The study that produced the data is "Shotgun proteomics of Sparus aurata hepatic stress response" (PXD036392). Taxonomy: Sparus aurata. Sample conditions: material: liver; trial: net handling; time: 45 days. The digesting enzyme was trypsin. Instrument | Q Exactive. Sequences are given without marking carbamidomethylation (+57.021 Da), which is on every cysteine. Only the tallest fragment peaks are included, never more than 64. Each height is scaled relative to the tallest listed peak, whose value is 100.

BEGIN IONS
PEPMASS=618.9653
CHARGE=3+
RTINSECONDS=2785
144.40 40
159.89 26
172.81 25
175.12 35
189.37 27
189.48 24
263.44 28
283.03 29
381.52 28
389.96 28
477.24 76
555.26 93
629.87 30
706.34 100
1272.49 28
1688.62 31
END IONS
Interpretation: FTQSLEDQTVTQGSSAR
Assignment confidence: low, 60%
Also possible: none
Ion assignments:
y1 175.12
y5 477.24
b6 706.34